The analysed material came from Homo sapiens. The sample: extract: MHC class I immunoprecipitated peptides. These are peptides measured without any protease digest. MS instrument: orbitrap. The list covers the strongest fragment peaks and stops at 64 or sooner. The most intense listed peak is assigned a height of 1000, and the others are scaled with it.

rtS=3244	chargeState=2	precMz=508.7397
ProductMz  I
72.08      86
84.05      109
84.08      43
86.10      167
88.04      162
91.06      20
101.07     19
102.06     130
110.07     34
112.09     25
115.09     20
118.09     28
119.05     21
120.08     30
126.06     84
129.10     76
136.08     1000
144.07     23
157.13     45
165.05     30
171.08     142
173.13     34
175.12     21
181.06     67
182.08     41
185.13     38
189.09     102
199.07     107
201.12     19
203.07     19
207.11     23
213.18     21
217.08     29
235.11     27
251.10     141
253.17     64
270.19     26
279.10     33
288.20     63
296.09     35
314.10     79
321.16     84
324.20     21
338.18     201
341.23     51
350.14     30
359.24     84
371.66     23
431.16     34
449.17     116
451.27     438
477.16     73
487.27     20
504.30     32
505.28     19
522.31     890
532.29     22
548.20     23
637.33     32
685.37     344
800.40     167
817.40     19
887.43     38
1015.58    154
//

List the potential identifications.
ESDYALRY
Assignment confidence: high
Also possible: none in contention

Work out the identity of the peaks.
* 182.08 = y1
* 338.18 = y2
* 451.27 = y3
* 522.31 = y4
* 685.37 = y5
* 800.40 = y6
* 887.43 = y7
* 217.08 = b2
* 321.16 = y2-NH3
* 504.30 = y4-H2O
* 505.28 = y4-NH3
* 199.07 = b2-H2O
* 314.10 = b3-H2O
* 477.16 = b4-H2O
* 548.20 = b5-H2O
* 102.06 = a1
* 189.09 = a2
* 157.13 = internal-AL-CO
* 185.13 = internal-AL
* 203.07 = internal-SD
* 207.11 = internal-YA-CO
* 235.11 = internal-YA
* 251.10 = internal-DY-CO
* 270.19 = internal-LR
* 279.10 = internal-DY
* 341.23 = internal-ALR
* 350.14 = internal-DYA
* 84.05 = Imm-E-H2O
* 86.10 = Imm-L/I
* 88.04 = Imm-D
* 112.09 = Imm-R-NH3
* 136.08 = Imm-Y